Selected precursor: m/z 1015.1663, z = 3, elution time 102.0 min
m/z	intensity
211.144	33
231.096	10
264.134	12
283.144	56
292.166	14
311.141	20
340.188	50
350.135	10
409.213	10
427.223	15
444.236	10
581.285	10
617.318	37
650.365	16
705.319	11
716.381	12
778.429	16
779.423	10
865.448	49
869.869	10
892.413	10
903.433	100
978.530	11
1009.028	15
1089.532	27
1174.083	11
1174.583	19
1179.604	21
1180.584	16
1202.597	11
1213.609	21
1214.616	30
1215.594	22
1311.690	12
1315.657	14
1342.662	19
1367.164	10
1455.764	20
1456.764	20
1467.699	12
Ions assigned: y6+ = 650.365 | y8+ +GA = 778.429 | y9+ +S = 865.448 | y10+ +L = 978.530 | y12+ +SN = 1179.604 | y13+ +Y = 1342.662 | y14+ +L = 1455.764 | y19++ = 1009.028 | y22++ +TND = 1174.083 | y26++ = 1367.164 | b2+ +YF = 311.141 | a2+ = 283.144 | int(FSD) = 350.135 | y22++ 13C = 1174.583 | y14+ 13C = 1456.764
Best candidate: YFSDAITNDPLDHVLYSNLSGAFASLGR [90%]
Modifications: none
Chemical formula: C137H203N35O44
Monoisotopic mass: 3042.4723 Da
Intensity explained: 38%
Bonds covered: 10 of 27
Organism: Plasmodium falciparum
Observed mass: 3042.477 Da
Order taken from the database: Y1-F2, S3-I6, T7-D9, P10-V14, S17-N18, G21-A22, F23-R28

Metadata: Organism(s): Plasmodium falciparum 3D7. Experimental condition: strain: 3D7. Proteins were subjected to digestion with trypsin. Acquisition details: instrument Q Exactive HF-X, fragmentation HCD.